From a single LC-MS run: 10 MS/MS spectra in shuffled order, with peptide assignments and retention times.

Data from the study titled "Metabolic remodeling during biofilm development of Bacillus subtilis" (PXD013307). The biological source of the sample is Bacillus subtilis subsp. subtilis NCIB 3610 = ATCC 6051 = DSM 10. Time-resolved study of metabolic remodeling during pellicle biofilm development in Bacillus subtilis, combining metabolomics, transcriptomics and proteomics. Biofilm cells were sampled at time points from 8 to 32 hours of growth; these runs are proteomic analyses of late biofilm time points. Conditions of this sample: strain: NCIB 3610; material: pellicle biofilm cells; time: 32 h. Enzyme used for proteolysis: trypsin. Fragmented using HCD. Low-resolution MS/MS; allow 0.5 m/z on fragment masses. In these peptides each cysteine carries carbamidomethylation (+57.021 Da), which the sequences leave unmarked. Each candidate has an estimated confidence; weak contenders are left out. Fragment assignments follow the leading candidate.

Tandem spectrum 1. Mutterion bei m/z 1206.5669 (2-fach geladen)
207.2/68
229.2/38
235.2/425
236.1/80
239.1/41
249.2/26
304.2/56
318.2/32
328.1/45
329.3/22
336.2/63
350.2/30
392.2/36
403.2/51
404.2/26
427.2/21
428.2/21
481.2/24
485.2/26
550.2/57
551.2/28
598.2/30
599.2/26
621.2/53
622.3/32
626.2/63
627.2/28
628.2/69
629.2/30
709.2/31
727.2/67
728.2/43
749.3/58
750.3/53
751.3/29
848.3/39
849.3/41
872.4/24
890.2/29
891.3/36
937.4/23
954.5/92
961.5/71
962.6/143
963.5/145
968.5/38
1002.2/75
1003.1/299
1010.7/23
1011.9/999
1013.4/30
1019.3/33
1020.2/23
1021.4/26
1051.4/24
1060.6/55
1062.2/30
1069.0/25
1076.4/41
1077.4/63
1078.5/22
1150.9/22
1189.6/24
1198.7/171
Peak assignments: y2 +ER (304.2), y3 +V (403.2), y4 +F (550.2), y5 +A (621.2), y6 +Q (749.3), y7 +V (848.3), y8 +L (961.5), y16^2+ (962.6), b3 +IYD (392.2), b5 +PH (626.2), b6 +T (727.2), b7 +Y (890.2), b8 +E (1019.3), b6-H2O (709.2), b7-H2O (872.4), a5 (598.2), y4 13C (551.2), b5 13C (627.2), b8 13C (1020.2)
Possible sequences:
#1 IYDPHTYEGMEDLVQAFVER - 99%
Elution time: 59.7 minutes

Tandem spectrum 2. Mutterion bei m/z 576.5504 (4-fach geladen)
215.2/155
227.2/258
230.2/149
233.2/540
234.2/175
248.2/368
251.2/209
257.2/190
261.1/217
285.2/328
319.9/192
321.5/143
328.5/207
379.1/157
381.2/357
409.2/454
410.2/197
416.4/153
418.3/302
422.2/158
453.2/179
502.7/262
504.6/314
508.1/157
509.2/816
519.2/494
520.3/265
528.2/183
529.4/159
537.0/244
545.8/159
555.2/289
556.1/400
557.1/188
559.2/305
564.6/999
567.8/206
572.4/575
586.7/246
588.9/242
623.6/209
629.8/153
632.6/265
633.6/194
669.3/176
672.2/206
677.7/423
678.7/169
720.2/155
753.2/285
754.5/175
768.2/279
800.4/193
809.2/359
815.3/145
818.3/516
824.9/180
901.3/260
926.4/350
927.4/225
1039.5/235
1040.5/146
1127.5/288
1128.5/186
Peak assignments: y2 +TK (248.2), y4 +GL (418.3), y5 +T (519.2), y8 +SGH (800.4), y9 +T (901.3), y11 +PE (1127.5), y11^2+ (564.6), y15^2+ (753.2), y15^3+ (502.7), y16^2+ +E (818.3), y16^3+ (545.8), b4 (409.2), b5 +F (556.1), b6 +I (669.3), b9 +EAG (926.4), b10 +I (1039.5), b11^2+ +H (588.9), y2-H2O (230.2), y18^3+ or y12^2+ (632.6), parent-H2O^4+ (572.4), b5 13C (557.1), b9 13C (927.4), b10 13C (1040.5), y11 13C (1128.5)
Possible sequences:
#1 ASIHFIEAGIHPETSGHTGLTK - 99%
Elution time: 34.2 minutes

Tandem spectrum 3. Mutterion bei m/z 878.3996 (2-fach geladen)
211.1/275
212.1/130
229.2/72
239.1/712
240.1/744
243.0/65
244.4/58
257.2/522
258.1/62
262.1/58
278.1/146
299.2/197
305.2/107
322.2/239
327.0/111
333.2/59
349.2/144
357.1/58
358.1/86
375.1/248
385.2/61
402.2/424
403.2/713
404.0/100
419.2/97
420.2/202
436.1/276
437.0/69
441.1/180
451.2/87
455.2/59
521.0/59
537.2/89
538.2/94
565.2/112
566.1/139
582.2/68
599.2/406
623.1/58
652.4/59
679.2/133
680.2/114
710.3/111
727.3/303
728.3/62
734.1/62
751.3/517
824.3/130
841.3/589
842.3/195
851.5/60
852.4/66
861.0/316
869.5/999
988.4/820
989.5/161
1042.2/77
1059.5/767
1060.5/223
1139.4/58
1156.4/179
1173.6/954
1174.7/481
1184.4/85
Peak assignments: y2 +FR (322.2), y3 +N (436.1), y4 +Y (599.2), y5 +Q (727.3), y6 +N (841.3), y7 +F (988.4), y8 +A (1059.5), y9 +N (1173.6), b2 +QQ (257.2), b3 +Y (420.2), y2-NH3 (305.2), y3-NH3 (419.2), y4-NH3 (582.2), y5-NH3 (710.3), y6-NH3 (824.3), y9-NH3 (1156.4), b2-H2O (239.1), b2-NH3 (240.1), b3-H2O (402.2), b3-NH3 (403.2), b4-H2O (565.2), b4-NH3 (566.1), b5-H2O (679.2), b6-NH3 (751.3), b9-H2O (1139.4), a2 (229.2), parent-H2O^2+ (869.5), b3-NH3 13C (404.0), y3 13C (437.0), y5 13C (728.3), y6 13C (842.3), y7 13C (989.5), y8 13C (1060.5), y9 13C (1174.7)
Possible sequences:
#1 QQYYNAFNQYNFR - 99%
Elution time: 40.3 minutes

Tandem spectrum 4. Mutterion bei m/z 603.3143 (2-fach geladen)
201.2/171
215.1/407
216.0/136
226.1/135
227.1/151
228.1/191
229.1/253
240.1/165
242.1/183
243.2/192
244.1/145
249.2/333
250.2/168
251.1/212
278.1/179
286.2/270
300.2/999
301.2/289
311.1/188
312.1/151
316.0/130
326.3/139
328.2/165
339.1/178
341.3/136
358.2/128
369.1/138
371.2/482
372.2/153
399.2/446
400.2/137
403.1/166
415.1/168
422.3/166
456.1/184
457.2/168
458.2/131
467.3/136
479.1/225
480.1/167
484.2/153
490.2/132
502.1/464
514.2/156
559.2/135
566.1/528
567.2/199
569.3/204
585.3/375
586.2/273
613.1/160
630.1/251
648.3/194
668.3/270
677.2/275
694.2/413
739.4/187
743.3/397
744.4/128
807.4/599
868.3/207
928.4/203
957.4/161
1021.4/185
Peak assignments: y4 (422.3), y5 +G (479.1), y6 +S (566.1), y7 +Q (694.2), y8 +I (807.4), y10 +DV (1021.4), b3 +LAD (300.2), b4 +V (399.2), a4 (371.2), a5 (484.2), b4 13C (400.2), y6 13C (567.2)
Possible sequences:
#1 LADVIQSGGM(+15.99)AK - 99%
Elution time: 25.9 minutes

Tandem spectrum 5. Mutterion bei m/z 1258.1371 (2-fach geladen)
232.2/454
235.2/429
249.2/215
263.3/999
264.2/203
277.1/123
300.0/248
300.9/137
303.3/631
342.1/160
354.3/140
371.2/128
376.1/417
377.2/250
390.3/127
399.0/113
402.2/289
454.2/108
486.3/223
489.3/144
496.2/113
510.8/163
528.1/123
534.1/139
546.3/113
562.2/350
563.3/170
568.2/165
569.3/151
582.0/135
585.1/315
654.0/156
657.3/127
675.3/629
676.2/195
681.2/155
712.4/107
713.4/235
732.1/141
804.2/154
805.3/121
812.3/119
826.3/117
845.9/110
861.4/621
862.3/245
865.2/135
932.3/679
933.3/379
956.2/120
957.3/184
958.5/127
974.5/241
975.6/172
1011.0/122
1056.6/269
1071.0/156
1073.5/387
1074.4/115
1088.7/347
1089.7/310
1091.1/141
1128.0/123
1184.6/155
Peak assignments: y2 +GR (232.2), y3 +A (303.3), y4 +V (402.2), y5 +C (562.2), y8 +GEL (861.4), y9 +A (932.3), y11 +GV (1088.7), b2 +VY (263.3), b3 +I (376.1), b4 +L (489.3), b5 +G (546.3), b9 (974.5), b10 +V (1073.5), b11-NH3 (1184.6), a2 (235.2), b6-H2O or y6-H2O (657.3), y6 or b6 (675.3), y5 13C (563.3), y8 13C (862.3), y9 13C (933.3), b9 13C (975.6), b10 13C (1074.4)
Possible sequences:
#1 VYILGEGNQVQPEGVAGELCVAGR - 99%
Elution time: 48.8 minutes

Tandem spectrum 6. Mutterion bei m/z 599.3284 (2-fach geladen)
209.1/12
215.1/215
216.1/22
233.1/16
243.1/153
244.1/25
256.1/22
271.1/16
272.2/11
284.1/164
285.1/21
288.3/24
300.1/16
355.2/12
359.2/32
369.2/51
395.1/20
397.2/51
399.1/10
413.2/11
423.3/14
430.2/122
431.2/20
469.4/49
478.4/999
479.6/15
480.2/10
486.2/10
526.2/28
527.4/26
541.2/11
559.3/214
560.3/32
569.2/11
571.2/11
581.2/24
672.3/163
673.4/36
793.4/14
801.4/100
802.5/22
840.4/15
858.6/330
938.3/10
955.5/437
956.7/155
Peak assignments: y2 +LR (288.3), y3 +A (359.2), y4 +A (430.2), y5 +E (559.3), y6 +I (672.3), y7 +E (801.4), y8 +G (858.6), y9 +P (955.5), y9^2+ (478.4), b2 +IE (243.1), b4 +PG (397.2), b5 +E (526.2), a2 (215.1), a4 (369.2), y4 13C (431.2), y5 13C (560.3), y6 13C (673.4), y7 13C (802.5), y9 13C (956.7)
Possible sequences:
#1 IEPGEIEAALR - 99%
Elution time: 41.2 minutes

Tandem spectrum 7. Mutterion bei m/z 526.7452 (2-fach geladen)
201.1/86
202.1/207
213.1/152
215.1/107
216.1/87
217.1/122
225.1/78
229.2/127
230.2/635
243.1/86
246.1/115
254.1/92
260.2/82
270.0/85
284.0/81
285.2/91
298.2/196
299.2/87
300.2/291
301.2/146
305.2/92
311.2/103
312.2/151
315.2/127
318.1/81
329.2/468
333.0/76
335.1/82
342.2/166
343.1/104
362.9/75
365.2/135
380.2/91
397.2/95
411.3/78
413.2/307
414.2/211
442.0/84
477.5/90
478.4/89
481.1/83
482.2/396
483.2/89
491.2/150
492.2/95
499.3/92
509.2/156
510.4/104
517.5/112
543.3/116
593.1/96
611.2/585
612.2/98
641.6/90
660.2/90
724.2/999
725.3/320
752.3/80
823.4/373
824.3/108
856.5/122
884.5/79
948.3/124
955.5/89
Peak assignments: y2 +CR (335.1), y3 +F (482.2), y4 +E (611.2), y5 +L (724.2), y5^2+ (362.9), y6 +V (823.4), b2 +ND (230.2), b3 +V (329.2), y2-NH3 (318.1), b2-NH3 (213.1), b3-NH3 (312.2), a2 (202.1), y3 13C (483.2), y4 13C (612.2), y5 13C (725.3), y6 13C (824.3)
Possible sequences:
#1 NDVLEFCR - 99%
Elution time: 34.5 minutes

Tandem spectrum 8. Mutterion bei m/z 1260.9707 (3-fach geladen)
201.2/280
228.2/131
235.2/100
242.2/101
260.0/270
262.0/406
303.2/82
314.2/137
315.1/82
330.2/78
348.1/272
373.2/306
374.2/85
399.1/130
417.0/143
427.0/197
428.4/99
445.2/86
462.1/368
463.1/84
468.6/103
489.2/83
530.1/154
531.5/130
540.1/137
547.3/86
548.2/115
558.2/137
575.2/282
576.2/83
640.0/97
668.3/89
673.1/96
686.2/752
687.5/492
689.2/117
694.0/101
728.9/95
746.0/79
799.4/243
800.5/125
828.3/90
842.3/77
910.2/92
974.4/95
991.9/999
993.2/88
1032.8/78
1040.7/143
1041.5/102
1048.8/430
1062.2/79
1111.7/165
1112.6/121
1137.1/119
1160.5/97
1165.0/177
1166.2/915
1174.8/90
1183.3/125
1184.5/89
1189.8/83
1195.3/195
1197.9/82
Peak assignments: y3 +LLK (373.2), y6 +PTD (686.2), y7 +I (799.4), y9 +IQ (1040.7), y10 +A (1111.7), y17^2+ (991.9), y20^2+ +PHL (1165.0), b3 +AEF (348.1), b4 +N (462.1), b5 +L (575.2), b6 +N (689.2), b9 +GLD (974.4), b11 +AD (1160.5), b30^3+ (1137.1), b31^3+ +L (1174.8), y6-H2O (668.3), b3-H2O (330.2), b5-NH3 (558.2), b8-NH3 (842.3), y3 13C (374.2), b4 13C (463.1), b5 13C (576.2), y7 13C (800.5), y9 13C (1041.5), y10 13C (1112.6)
Possible sequences:
#1 AEFNLNGLDADEYPHLPQIEEHHAIQIPTDLLK - 99%
Elution time: 54.8 minutes

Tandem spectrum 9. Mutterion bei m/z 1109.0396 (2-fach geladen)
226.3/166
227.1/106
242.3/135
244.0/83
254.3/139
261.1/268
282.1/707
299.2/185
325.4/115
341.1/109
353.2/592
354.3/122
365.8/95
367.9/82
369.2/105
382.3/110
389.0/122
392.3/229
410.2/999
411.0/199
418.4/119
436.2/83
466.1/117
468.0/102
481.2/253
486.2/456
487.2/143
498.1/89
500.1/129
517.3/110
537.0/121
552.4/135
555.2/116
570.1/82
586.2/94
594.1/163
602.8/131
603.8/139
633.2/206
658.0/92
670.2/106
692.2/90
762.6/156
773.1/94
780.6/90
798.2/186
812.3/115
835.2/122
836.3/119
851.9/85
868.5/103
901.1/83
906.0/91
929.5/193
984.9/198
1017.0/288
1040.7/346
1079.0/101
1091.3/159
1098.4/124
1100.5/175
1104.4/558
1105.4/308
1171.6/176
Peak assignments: y2 +NK (261.1), y3 +Q (389.0), y4 +P (486.2), y5 +M(+15.99) (633.2), y7 +SD (835.2), y10 +PTA (1104.4), y14^2+ (812.3), y18^2+ (1017.0), b3 +AIP (282.1), b4 +A (353.2), b5 +I (466.1), b4 13C (354.3), y4 13C (487.2), y10 13C (1105.4)
Possible sequences:
#1 AIPAIQPYQMPTASDM(+15.99)PQNK - 99%
Elution time: 41.5 minutes

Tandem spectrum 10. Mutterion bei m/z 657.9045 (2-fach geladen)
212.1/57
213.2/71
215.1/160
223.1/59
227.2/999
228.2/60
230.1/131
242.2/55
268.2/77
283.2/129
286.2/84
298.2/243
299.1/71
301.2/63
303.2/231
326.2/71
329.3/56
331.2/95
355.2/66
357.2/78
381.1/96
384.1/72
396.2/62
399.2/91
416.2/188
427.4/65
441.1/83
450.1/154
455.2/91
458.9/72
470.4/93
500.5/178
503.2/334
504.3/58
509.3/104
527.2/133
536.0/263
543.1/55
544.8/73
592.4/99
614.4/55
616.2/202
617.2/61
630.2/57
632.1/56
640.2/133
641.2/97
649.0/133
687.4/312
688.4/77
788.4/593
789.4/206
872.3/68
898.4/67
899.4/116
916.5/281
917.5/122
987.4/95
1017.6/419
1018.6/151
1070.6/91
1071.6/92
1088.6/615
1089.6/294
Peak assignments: y3 +GVK (303.2), y4 +L (416.2), y5 +S (503.2), y6 +L (616.2), y7 +A (687.4), y8 +T (788.4), y9 +Q (916.5), y9^2+ (458.9), y10 +T (1017.6), y11 +A (1088.6), y11^2+ (544.8), b2 +LL (227.2), b3 +A (298.2), b4 +T (399.2), b5 +Q (527.2), b9 (899.4), y3-NH3 (286.2), y9-H2O (898.4), y11-H2O (1070.6), y11-NH3 (1071.6), b4-H2O (381.1), b5-H2O (509.3), parent-H2O^2+ (649.0), y5 13C (504.3), y6 13C (617.2), y7 13C (688.4), y8 13C (789.4), y9 13C (917.5), y10 13C (1018.6), y11 13C (1089.6)
Possible sequences:
#1 LLATQTALSLGVK - 99%
Elution time: 43.9 minutes